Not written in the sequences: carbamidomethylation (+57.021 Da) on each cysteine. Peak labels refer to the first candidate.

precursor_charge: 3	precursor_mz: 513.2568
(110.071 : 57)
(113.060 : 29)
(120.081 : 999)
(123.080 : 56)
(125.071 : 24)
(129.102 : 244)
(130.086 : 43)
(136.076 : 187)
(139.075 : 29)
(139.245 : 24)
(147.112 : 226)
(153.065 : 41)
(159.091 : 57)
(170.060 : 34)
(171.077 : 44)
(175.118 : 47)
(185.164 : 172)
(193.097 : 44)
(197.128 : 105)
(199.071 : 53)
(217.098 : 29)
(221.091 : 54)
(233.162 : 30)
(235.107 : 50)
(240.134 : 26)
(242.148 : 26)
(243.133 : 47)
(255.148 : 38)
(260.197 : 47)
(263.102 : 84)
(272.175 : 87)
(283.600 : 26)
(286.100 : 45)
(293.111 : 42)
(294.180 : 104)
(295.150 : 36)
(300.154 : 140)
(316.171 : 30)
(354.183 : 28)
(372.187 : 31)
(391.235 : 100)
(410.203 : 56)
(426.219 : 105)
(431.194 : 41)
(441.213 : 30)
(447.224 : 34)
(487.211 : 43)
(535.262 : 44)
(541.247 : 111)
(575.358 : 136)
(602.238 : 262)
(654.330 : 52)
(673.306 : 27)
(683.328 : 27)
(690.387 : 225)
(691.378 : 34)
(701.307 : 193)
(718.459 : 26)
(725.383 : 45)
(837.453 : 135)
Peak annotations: {"y1 +K": 147.11, "y2 +L": 260.20, "y3 +M": 391.24, "y5 +AL": 575.36, "y6 +D": 690.39, "y7 +F": 837.45, "b3 +KEN": 372.19, "b4 +D": 487.21, "b5 +D": 602.24, "b6 +V": 701.31, "y1-H2O": 129.10, "y1-NH3": 130.09, "b2-H2O": 240.13, "b4-H2O(2+)": 235.11, "b5-NH3(2+)": 293.11, "int FD": 263.10, "int DAL": 300.15, "int ALM": 316.17, "int DALM": 431.19, "int FDAL": 447.22, "immonium F": 120.08}
Best candidate: KENDDVFDALMLK
Confidence in the match: 99%
PTMs: none; Calculated monoisotopic mass: 1536.7494 Da; Protein: Grainyhead-like protein 2 homolog (Grhl2, Q8K5C0); Location: 544-556; Organism: Mus musculus; Neutral mass: 1536.749 Da; Stretches of unproven order: K1-N3, A9-L10

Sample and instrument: The specimen is from Mus musculus. Digested with trypsin. Spectrometer: Q Exactive Plus.